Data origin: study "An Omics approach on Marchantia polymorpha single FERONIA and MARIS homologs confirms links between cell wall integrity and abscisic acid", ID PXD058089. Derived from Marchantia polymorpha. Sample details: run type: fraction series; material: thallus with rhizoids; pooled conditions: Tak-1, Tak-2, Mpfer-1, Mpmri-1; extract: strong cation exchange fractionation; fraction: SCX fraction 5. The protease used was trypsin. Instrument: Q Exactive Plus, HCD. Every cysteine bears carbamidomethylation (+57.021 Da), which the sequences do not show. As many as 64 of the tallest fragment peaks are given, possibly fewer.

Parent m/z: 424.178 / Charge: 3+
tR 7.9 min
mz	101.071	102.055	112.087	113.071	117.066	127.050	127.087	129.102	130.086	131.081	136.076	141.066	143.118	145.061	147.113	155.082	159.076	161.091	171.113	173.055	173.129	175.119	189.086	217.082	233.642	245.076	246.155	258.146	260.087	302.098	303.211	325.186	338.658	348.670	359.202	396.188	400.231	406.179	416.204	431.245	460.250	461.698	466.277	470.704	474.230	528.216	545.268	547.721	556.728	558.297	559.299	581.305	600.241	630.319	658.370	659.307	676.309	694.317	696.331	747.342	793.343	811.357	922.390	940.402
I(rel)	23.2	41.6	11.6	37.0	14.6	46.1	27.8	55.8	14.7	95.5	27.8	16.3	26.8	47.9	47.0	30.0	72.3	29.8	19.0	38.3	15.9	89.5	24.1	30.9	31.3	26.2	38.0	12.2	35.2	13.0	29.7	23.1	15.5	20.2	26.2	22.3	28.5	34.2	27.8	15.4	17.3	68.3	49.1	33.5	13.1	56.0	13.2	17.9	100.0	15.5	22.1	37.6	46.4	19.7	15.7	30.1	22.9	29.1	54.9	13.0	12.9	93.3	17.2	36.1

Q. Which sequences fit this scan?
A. ASGDEDDDYKR, high

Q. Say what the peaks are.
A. 175.12 -> y1, 303.21 -> y2, 466.28 -> y3, 233.64 -> y3++, 581.31 -> y4, 696.33 -> y5, 348.67 -> y5++, 811.36 -> y6, 406.18 -> y6++, 940.40 -> y7, 470.70 -> y7++, 528.22 -> y8++, 556.73 -> y9++, 600.24 -> y10++, 159.08 -> b2, 793.34 -> y6-H2O, 922.39 -> y7-H2O, 461.70 -> y7-H2O++, 547.72 -> y9-H2O++, 141.07 -> b2-H2O, 131.08 -> a2, 117.07 -> internal SG-CO, 127.05 -> internal SG-H2O, 145.06 -> internal SG, 173.06 -> internal GD, 217.08 -> internal DE-CO, 245.08 -> internal DE, 260.09 -> internal SGD, 302.10 -> internal GDE, 102.06 -> imm E, 112.09 -> imm R-NH3, 136.08 -> imm Y